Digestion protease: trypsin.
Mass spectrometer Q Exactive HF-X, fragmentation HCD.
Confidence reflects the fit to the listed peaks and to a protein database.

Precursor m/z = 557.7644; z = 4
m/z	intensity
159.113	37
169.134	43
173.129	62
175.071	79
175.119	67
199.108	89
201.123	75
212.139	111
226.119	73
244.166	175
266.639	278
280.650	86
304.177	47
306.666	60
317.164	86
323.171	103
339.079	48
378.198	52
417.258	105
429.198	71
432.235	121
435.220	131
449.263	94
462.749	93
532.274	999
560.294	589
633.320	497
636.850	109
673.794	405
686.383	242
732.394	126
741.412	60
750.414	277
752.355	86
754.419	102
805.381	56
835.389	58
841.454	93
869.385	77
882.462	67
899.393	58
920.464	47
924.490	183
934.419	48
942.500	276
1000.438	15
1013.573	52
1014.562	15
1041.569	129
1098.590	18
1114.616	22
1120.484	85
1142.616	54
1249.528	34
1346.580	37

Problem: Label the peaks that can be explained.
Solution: b4^2 at 280.650, b2 at 304.177, int. QPP at 323.171, y4 at 417.258, b3 at 432.235, b4 at 560.294, y13^2 at 673.794, y8 at 805.381, b7 at 882.462, y9 at 934.419, y11 at 1120.484, y12 at 1249.528, y13 at 1346.580

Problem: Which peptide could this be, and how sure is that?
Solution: RFQQPPQPEGEEDASDGGRK (prob. 99%)
Further peaks fit a co-eluting peptide: SSQVRPVSTVTPGSSGK, charge 3, m/z 558.63; its peaks: b2 at 175.071, y4 at 378.198, y5 at 435.220, y6 at 532.274, y7 at 633.320, b7 at 754.419, b8 at 841.454, y10 at 920.464, b9 at 942.500, b10 at 1041.569, b11 at 1142.616